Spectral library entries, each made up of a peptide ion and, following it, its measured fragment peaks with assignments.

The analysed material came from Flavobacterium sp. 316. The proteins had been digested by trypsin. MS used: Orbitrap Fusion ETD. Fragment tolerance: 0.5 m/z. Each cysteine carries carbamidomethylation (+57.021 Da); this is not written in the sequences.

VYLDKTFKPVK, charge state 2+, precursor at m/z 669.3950
1238.7		74 <y10>
1089.5		86
1076.7		77 <y9 13C>
1075.7		315 <y9>
962.6		282 <y8>
930.8		121
905.2		101
848.6		175
847.7		162 <y7>
816.4		90
812.8		72
733.5		86
720.5		286 <b6>
719.5		256 <y6>
715.5		79
702.6		119
658.4		73
620.5		288
619.7		144
618.4		102 <y5>
605.4		77
601.5		83 <y5-NH3 or b5-H2O>
547.1		106
538.4		168
521.4		100
505.2		76
493.3		71
492.5		70
481.8		124 <y8^2>
471.5		230 <y4>
458.3		93
434.3		98 <b7^2>
422.4		77
416.1		102
392.2		83
377.1		116
375.7		83
357.3		94
344.2		114
343.3		536 <y3>
302.2		163
264.2		174
263.1		625 <b2>
249.1		300
248.2		168
246.2		161 <y2>
244.2		177
236.1		203
235.2		821 <a2>
231.2		609
226.2		82
204.3		84
203.1		503
197.2		95
187.2		74
169.1		162
168.0		75
159.1		121
148.1		69
147.2		316 <y1>
140.1		237
136.1		999 <Imm-Y>
130.1		658
129.2		790 <y1-H2O>
Probability: 99%

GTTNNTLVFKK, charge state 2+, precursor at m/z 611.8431
1065.7		135
1064.6		123 <y9>
1047.7		72 <y9-NH3>
964.6		96 <y8 13C>
963.6		271 <y8>
946.7		96
850.5		125 <y7 13C>
849.5		239 <y7>
833.4		69
817.5		56
736.5		84 <y6 13C>
735.5		139 <y6>
717.4		60
684.4		66 <b7-H2O>
657.3		59
634.5		161 <y5>
596.8		65
583.4		58 <y10^2>
572.2		85 <b6-NH3>
554.0		75
542.3		72
532.9		118 <y9^2>
526.8		87
525.3		83
524.5		165
521.4		224 <y4>
482.4		76 <y8^2>
472.2		59
431.0		74
428.3		88
423.4		112 <y3 13C>
422.3		545 <y3>
416.7		80
357.2		96
356.1		185
355.1		122
330.1		74
329.2		67
312.3		113
294.2		74
276.2		417
275.3		330 <y2>
257.2		78 <y2-H2O>
242.2		264 <b3-H2O>
224.2		114
221.2		63
216.2		242
215.2		55
200.2		60
198.1		87
197.2		151
196.2		70
186.2		58
185.2		70
175.2		142
171.1		65
159.2		287 <b2>
158.2		73
147.1		354 <y1>
141.2		86 <b2-H2O>
136.1		84
131.2		222
130.1		319
129.1		999 <y1-H2O>
Probability: 99%

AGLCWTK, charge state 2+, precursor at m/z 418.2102
765.4		116 <y6 13C>
764.4		261 <y6>
707.4		106 <y5>
618.3		76
595.2		262 <y4 13C>
594.3		646 <y4>
577.3		70 <y4-NH3>
576.3		69 <y4-H2O>
512.4		106
462.2		67
461.3		265
448.2		155
435.2		123 <y3 13C>
434.3		419 <y3>
433.3		151
430.3		85
408.3		72
386.3		163
375.3		90
357.3		140
348.2		106
347.2		248
331.1		350
319.2		657
295.2		158
276.1		159
274.1		184
256.3		161
249.2		127
248.2		778 <y2>
246.2		58
242.2		106 <b3>
240.1		66
234.2		61
230.1		195
229.1		84
228.2		63
218.2		71
212.2		81
211.1		67
204.2		56
201.2		101
188.1		118
187.2		171
186.1		52
185.1		51
183.1		248
175.1		213
173.2		70
171.1		114
169.2		54
159.1		369 <Imm-W>
158.1		58
155.2		53
148.1		60
147.1		541 <y1>
143.1		592
136.2		278
133.0		384
132.1		71
131.1		166
130.1		736
129.2		999 <b2 or y1-H2O>
120.3		118
Probability: 98%

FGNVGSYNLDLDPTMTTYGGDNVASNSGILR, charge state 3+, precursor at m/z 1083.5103
1423.7		162 <y14 13C>
1422.7		165 <y14>
1314.6		187
1313.6		181
1261.6		133
1260.6		466 <y13 13C>
1259.6		731 <y13>
1242.7		86 <y13-NH3>
1203.7		141 <y12 13C>
1202.6		233 <y12>
1146.6		87
1031.5		211
1030.6		218 <y10>
953.4		86
917.5		129 <y9 13C>
916.6		179 <y9>
896.4		106
839.4		118 <b8>
823.4		98
818.5		417 <y8 13C>
817.5		999 <y8>
747.4		232 <y7 13C>
746.4		441 <y7>
708.3		137 <b7-NH3>
680.4		86
660.5		101
659.4		166 <y6>
546.3		112 <y5 13C>
545.3		246 <y5>
543.4		93
514.3		94
478.3		90
475.3		124 <b5>
458.3		181 <y4>
443.3		105
418.3		108 <b4>
415.2		103
395.3		173
391.3		107
390.3		163
373.2		143
361.2		95
344.2		95
319.2		302 <b3>
314.2		132
298.3		95
296.2		147
294.2		88
288.2		203 <y2>
271.2		108 <y2-NH3>
237.2		85
229.2		93
214.3		86
205.2		93 <b2>
202.2		97
199.3		174
186.2		96
185.2		126
181.2		228
175.1		289 <y1>
171.2		151
136.2		426 <Imm-Y>
129.2		101
120.3		110
Probability: 99%